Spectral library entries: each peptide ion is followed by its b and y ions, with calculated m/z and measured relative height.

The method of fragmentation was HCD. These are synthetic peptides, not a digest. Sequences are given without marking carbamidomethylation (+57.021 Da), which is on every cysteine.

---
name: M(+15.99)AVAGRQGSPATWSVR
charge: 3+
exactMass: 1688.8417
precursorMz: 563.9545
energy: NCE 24
mz: [219.080, 318.148, 324.677, 361.219, 389.185, 394.198, 408.722, 437.714, 486.240, 521.759, 547.299, 572.282, 648.346, 651.339, 686.858, 719.383, 736.392, 771.910, 816.436, 874.420]
intensity: [21, 23, 2, 2, 3, 1, 20, 11, 2, 3, 5, 2, 8, 26, 100, 3, 72, 17, 16, 9]
ann: ["b2", "b3", "y5++", "y3", "b4", "b8++", "y7++", "b9++", "b10++", "b11++", "y4", "b12++", "y5", "y12++", "y13++", "y6", "y14++", "y15++", "y7", "b9"]

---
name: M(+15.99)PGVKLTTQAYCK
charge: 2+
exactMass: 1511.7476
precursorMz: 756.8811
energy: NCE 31
mz: [147.113, 245.095, 302.117, 307.143, 401.185, 470.207, 486.763, 522.281, 529.280, 541.244, 556.792, 603.813, 606.326, 634.837, 642.364, 669.302, 683.363, 770.350, 871.398, 972.518, 984.482, 1043.555, 1112.577, 1206.619, 1211.645, 1268.667, 1365.719, 1366.649]
intensity: [21, 36, 11, 100, 32, 42, 4, 15, 8, 21, 17, 4, 4, 47, 11, 11, 34, 23, 57, 8, 75, 21, 70, 21, 17, 25, 8, 6]
ann: ["y1", "b2", "b3", "y2", "b4", "y3", "b9++", "b10++", "b5", "y4", "y9++", "b11++", "y10++", "y11++", "b6", "y5", "y12++", "y6", "y7", "b9", "y8", "b10", "y9", "b11", "y10", "y11", "y12", "b12"]

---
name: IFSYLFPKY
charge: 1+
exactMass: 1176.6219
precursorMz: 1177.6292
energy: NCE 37
mz: [261.160, 310.176, 348.192, 407.229, 511.255, 554.297, 624.339]
intensity: [100, 58, 65, 48, 22, 11, 2]
ann: ["b2", "y2", "b3", "y3", "b4", "y4", "b5"]

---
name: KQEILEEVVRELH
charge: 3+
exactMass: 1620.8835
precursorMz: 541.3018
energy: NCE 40
mz: [156.077, 257.161, 269.161, 327.190, 376.724, 386.203, 398.203, 441.246, 485.266, 499.287, 505.767, 554.305, 562.309, 612.372, 612.851, 618.851, 653.373, 677.372, 683.372, 741.414, 747.402, 752.441, 870.457, 881.484, 969.525, 1010.527, 1123.611, 1236.695]
intensity: [100, 7, 13, 1, 6, 6, 4, 6, 3, 7, 7, 15, 10, 4, 2, 4, 24, 5, 3, 3, 1, 20, 2, 28, 4, 33, 23, 6]
ann: ["y1", "b2", "y2", "y5++", "y6++", "b3", "y3", "y7++", "b8++", "b4", "y8++", "y4", "y9++", "b5", "b10++", "y10++", "y5", "b11++", "y11++", "b6", "y12++", "y6", "b7", "y7", "b8", "y8", "y9", "y10"]

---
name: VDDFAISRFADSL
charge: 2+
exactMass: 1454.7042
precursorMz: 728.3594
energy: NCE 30
mz: [132.102, 215.103, 219.134, 330.130, 477.198, 548.235, 708.367, 795.400, 904.452, 908.484, 979.521, 1051.521, 1122.558, 1126.589, 1237.585, 1241.616, 1324.617, 1356.643]
intensity: [9, 33, 27, 77, 7, 22, 17, 100, 14, 93, 74, 8, 15, 21, 21, 26, 7, 15]
ann: ["y1", "b2", "y2", "b3", "b4", "b5", "y6", "y7", "b8", "y8", "y9", "b9", "b10", "y10", "b11", "y11", "b12", "y12"]

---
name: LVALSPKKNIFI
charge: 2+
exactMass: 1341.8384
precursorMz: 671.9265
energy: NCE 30
mz: [132.102, 213.160, 279.170, 284.197, 397.281, 430.274, 473.790, 476.303, 484.313, 530.332, 532.845, 565.850, 606.379, 615.384, 634.392, 837.556, 859.540, 946.572, 951.599, 1059.656, 1064.683, 1130.693]
intensity: [21, 94, 56, 100, 14, 6, 9, 2, 12, 13, 14, 47, 19, 34, 6, 4, 34, 33, 8, 9, 22, 26]
ann: ["y1", "b2", "y2", "b3", "b4", "y7++", "y8++", "b9++", "b5", "y9++", "b10++", "y10++", "b11++", "y11++", "y5", "b8", "y7", "y8", "b9", "y9", "b10", "y10"]

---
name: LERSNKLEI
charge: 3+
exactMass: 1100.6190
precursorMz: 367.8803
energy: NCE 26
mz: [132.102, 243.134, 261.145, 364.706, 399.235, 421.248, 430.253, 485.769, 486.267, 494.775, 502.324, 600.310, 728.405]
intensity: [15, 27, 4, 16, 2, 9, 18, 41, 22, 100, 2, 5, 19]
ann: ["y1", "b2", "y2", "b6++", "b3", "b7++", "y7++", "b8++", "b4", "y8++", "y4", "b5", "b6"]